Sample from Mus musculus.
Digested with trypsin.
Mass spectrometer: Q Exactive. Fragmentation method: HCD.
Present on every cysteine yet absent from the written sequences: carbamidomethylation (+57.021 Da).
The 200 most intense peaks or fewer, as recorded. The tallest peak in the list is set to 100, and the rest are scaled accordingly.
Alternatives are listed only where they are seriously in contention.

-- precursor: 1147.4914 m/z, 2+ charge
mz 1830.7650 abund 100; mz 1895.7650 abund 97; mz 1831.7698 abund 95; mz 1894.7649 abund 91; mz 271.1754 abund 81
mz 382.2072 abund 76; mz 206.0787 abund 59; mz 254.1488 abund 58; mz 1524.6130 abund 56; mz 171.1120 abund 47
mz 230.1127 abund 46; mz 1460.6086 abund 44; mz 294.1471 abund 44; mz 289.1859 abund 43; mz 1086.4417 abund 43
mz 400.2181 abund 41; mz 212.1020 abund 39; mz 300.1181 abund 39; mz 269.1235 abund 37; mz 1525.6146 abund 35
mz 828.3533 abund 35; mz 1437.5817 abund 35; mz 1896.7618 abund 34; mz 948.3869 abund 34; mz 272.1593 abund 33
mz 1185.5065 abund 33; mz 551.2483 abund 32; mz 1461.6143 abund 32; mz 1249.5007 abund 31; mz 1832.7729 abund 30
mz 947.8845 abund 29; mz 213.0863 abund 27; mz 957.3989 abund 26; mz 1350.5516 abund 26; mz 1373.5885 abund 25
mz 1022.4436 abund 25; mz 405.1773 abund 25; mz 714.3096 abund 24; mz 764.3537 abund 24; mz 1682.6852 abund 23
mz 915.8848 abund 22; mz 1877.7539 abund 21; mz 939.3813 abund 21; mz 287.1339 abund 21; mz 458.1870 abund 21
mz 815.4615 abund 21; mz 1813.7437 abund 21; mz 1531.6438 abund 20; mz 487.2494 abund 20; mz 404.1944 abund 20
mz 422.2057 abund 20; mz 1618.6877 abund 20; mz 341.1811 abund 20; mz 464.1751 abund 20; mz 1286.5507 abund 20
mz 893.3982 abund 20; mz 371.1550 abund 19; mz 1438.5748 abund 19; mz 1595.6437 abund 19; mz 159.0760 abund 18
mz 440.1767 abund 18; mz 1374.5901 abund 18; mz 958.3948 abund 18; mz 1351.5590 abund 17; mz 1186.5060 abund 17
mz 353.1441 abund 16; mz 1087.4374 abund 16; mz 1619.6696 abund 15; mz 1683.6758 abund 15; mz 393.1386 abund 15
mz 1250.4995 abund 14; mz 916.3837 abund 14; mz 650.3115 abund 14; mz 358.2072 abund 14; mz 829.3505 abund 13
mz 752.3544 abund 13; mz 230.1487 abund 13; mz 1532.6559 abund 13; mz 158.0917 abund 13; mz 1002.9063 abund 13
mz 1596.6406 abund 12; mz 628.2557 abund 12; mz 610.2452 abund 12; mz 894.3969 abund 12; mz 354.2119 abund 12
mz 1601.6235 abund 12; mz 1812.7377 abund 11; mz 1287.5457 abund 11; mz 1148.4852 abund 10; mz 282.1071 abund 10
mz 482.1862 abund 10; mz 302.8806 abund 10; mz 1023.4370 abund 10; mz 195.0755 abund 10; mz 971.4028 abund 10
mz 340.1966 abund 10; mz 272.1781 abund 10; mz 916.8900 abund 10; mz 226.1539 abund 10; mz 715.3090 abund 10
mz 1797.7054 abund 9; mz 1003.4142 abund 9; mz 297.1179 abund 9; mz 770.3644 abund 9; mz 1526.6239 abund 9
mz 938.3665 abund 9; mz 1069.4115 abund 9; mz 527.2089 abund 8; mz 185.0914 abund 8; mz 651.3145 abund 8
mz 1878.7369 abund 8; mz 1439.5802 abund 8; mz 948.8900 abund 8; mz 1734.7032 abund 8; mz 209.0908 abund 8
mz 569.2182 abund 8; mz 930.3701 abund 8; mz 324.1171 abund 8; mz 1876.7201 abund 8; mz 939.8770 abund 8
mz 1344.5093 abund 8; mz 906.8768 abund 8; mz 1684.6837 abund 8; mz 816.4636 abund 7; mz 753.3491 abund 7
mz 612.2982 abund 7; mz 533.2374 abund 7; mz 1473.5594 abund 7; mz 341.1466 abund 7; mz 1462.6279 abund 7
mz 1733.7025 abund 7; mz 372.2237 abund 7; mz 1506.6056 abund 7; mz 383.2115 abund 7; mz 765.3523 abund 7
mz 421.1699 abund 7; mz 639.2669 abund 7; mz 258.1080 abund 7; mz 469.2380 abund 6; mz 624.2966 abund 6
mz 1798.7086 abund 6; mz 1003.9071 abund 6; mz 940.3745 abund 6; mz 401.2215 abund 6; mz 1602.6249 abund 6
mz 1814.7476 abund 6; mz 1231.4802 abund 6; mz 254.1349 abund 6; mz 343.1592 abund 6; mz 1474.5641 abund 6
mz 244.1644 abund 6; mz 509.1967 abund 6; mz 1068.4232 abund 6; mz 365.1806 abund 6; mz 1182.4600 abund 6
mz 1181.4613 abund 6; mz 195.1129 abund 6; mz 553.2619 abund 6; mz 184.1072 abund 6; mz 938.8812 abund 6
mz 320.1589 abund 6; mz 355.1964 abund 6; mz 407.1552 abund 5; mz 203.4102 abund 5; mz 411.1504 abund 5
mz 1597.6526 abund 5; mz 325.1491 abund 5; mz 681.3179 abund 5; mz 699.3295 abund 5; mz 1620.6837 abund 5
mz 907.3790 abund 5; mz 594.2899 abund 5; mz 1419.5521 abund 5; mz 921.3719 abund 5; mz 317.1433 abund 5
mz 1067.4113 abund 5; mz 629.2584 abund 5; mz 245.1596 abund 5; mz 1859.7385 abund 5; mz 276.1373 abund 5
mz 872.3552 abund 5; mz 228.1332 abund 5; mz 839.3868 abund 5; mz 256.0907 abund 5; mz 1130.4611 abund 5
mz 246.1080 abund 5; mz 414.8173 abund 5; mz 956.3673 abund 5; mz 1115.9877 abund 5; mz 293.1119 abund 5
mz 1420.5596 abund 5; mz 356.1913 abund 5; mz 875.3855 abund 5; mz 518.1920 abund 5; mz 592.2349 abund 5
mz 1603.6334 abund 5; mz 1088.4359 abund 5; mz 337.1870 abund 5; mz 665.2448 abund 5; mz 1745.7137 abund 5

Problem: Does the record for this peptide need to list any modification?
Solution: Yes (deamidation on Q13 and oxidation on M19).

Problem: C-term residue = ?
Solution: That is lysine (K).

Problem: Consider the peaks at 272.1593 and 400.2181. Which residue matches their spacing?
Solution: With a residue mass of 128.0586, glutamine (Q) matches the gap of 128.0588.

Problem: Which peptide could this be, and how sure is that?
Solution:
#1 LGTQPDSASSTYQ(deam)ENYEQM(ox)K: 99%

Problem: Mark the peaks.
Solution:
- 1830.7650: y16-CH4SO+
- 1895.7650: y16+ M+1
- 1831.7698: y16-CH4SO+ M+1
- 1894.7649: y16+
- 382.2072: b4-H2O+
- 254.1488: b3-H2O+
- 1524.6130: y12+
- 171.1120: b2+
- 230.1127: internal TQ
- 1460.6086: y12-CH4SO+
- 294.1471: y2+
- 1086.4417: y8+
- 400.2181: b4+
- 212.1020: internal TQ-H2O
- 300.1181: internal PDS
- 269.1235: internal GTQ-H2O
- 1525.6146: y12+ M+1
- 828.3533: y6+
- 1437.5817: y11+
- 1896.7618: y16+ M+2
- 948.3869: y16++ M+1
- 272.1593: b3+
- 1185.5065: y9-CH4SO+
- 551.2483: y4+
- 1461.6143: y12-CH4SO+ M+1
- 1249.5007: y9+
- 1832.7729: y16-CH4SO+ M+2
- 947.8845: y16++
- 213.0863: internal PD
- 957.3989: y7+
- 1350.5516: y10+
- 1373.5885: y11-CH4SO+
- 1022.4436: y8-CH4SO+
- 405.1773: y3-NH3+
- 714.3096: y5+
- 764.3537: y6-CH4SO+
- 1682.6852: y14+
- 915.8848: y16-CH4SO++
- 939.3813: y7-H2O+
- 287.1339: internal GTQ
- 458.1870: internal PDSAS
- 1531.6438: y13-CH4SO+
- 487.2494: y4-CH4SO+
- 404.1944: y3-H2O+
- 422.2057: y3+
- 1618.6877: y14-CH4SO+
- 1286.5507: y10-CH4SO+
- 893.3982: y7-CH4SO+
- 371.1550: internal PDSA
- 1438.5748: y11+ M+1
- 1595.6437: y13+
- 159.0760: internal GT
- 1374.5901: y11-CH4SO+ M+1
- 958.3948: y7+ M+1
- 1351.5590: y10+ M+1
- 1186.5060: y9-CH4SO+ M+1
- 1087.4374: y8+ M+1
- 1683.6758: y14+ M+1
- 1250.4995: y9+ M+1
- 916.3837: y16-CH4SO++ M+1
- 650.3115: y5-CH4SO+
- 358.2072: y3-CH4SO+
- 829.3505: y6+ M+1
- 752.3544: b8-H2O+
- 230.1487: y2-CH4SO+
- 1532.6559: y13-CH4SO+ M+1
- 1002.9063: y17-H2O++
- 1596.6406: y13+ M+1
- 894.3969: y7-CH4SO+ M+1
- 1287.5457: y10-CH4SO+ M+1
- 282.1071: internal PDS-H2O
- 916.8900: y16-CH4SO++ M+2
- 715.3090: y5+ M+1
- 1797.7054: y15+
- 1003.4142: y17-H2O++ M+1
- 770.3644: b8+
- 1526.6239: y12+ M+2
- 1069.4115: y8-NH3+
- 185.0914: internal PD-CO
- 651.3145: y5-CH4SO+ M+1
- 1439.5802: y11+ M+2
- 948.8900: y16++ M+2
- 1734.7032: y15-CH4SO+ M+1
- 1684.6837: y14+ M+2
- 612.2982: b6+
- 533.2374: y4-H2O+
- 341.1466: internal QPD
- 1462.6279: y12-CH4SO+ M+2
- 1733.7025: y15-CH4SO+
- 372.2237: a4+
- 1506.6056: y12-H2O+
- 383.2115: b4-H2O+ M+1
- 765.3523: y6-CH4SO+ M+1
- 421.1699: internal YEQ
- 258.1080: internal EQ
- 1798.7086: y15+ M+1
- 1003.9071: y17-H2O++ M+2
- 401.2215: b4+ M+1
- 1231.4802: y9-H2O+
- 244.1644: a3+
- 1068.4232: y8-H2O+
- 938.8812: y16-H2O++
- 407.1552: internal ENY
- 1597.6526: y13+ M+2
- 681.3179: b7-H2O+
- 699.3295: b7+
- 594.2899: b6-H2O+
- 276.1373: y2-H2O+
- 839.3868: b9-H2O+
- 246.1080: internal SAS
- 293.1119: internal YQ(deam)
- 1088.4359: y8+ M+2

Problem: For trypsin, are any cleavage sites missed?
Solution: No missed cleavages.